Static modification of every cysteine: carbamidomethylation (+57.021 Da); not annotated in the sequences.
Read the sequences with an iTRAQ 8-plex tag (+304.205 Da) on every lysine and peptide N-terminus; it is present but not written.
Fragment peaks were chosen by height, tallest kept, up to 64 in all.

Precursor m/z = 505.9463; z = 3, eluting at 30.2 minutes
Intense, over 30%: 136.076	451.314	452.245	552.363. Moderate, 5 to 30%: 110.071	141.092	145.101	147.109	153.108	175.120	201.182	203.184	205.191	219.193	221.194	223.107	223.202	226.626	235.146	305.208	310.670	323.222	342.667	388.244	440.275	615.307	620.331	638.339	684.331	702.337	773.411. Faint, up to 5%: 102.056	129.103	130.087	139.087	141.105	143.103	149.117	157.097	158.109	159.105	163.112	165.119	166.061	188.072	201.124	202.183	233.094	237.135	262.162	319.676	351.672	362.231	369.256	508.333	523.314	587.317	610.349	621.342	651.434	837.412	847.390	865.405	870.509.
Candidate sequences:
  M(+15.99)YSYVTK (almost certain)
Mods: oxidation on M1
Theoretical neutral mass: 1514.8264 Da
Error: -6.2 ppm
Bonds covered: 6 of 6
Neutral mass: 1514.817 Da
Residues whose order the peaks leave open: none
Fragment assignments: 451.314 = y1; 552.363 = y2; 651.434 = y3; 452.245 = b1; 615.307 = b2; 702.337 = b3; 865.405 = b4; 638.339 = b3-CH4SO; 684.331 = b3-H2O; 847.390 = b4-H2O; 587.317 = a2; 837.412 = a4; 136.076 = imm Y; 305.208 = intact tag

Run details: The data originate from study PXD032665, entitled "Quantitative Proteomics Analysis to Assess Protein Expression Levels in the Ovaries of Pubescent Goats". The sample originates from Capra hircus. Proteins were cut into peptides with trypsin. Recorded on Q Exactive HF.